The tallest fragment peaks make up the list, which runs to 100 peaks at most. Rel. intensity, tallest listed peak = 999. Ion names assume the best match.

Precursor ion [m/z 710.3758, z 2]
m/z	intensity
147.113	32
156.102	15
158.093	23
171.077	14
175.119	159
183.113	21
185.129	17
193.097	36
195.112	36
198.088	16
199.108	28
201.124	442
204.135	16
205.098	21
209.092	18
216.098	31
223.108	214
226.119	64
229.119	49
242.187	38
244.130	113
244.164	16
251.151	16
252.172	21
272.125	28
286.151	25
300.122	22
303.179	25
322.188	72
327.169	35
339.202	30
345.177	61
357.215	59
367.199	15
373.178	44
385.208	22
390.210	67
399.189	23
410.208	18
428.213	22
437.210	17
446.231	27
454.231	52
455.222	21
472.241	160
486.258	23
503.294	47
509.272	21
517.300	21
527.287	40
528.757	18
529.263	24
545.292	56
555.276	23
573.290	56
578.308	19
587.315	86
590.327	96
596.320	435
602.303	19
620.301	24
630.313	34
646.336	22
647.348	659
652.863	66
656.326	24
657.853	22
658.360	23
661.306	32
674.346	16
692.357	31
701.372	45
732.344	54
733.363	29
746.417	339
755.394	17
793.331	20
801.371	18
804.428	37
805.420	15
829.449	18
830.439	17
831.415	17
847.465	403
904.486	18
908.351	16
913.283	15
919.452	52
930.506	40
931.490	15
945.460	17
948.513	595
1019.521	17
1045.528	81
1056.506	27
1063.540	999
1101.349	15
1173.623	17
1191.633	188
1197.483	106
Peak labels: 175.119 -> y(1)+ +R, 303.179 -> y(2)+ +Q, 390.210 -> y(3)+ +S, 503.294 -> y(4)+ +L, 590.327 -> y(5)+ +S, 647.348 -> y(6)+ +G, 746.417 -> y(7)+ +V, 847.465 -> y(8)+ +T, 948.513 -> y(9)+ +T, 1063.540 -> y(10)+ +D, 1191.633 -> y(11)+ +K, 596.320 -> y(11)++, 652.863 -> y(12)++ +I, 229.119 -> b(2)+ +DI, 357.215 -> b(3)+ +K, 472.241 -> b(4)+ +D, 573.290 -> b(5)+ +T, 158.093 -> y(1)-NH3+, 286.151 -> y(2)-NH3+, 829.449 -> y(8)-H2O+, 930.506 -> y(9)-H2O+, 931.490 -> y(9)-NH3+, 1045.528 -> y(10)-H2O+, 1173.623 -> y(11)-H2O+, 587.315 -> y(11)-H2O++, 339.202 -> b(3)-H2O+, 454.231 -> b(4)-H2O+, 555.276 -> b(5)-H2O+, 656.326 -> b(6)-H2O+, 755.394 -> b(7)-H2O+, 201.124 -> a(2)+, 545.292 -> a(5)+, 701.372 -> precursor-H2O++, 198.088 -> internal SQ-H2O, 216.098 -> internal SQ, 242.187 -> internal IK, 244.130 -> internal KD, 327.169 -> internal KDT-H2O, 345.177 -> internal KDT
Proposed peptide: DIKDTTVGSLSQR, probability 99%
Modifications: none
Chemical formula: C58H102N18O23
Calculated monoisotopic mass: 1418.7365 Da
Matched intensity: 76%
Backbone bonds with an ion: 12 of 12
From protein: 26S proteasome non-ATPase regulatory subunit 7 (733131, Q1HPL3)
Position in protein: 185-197

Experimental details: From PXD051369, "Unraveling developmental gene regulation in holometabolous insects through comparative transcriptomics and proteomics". Organism: Bombyx mori. Proteins were proteolysed with trypsin. Spectra were acquired by HCD fragmentation; the instrument was Orbitrap Exploris 480.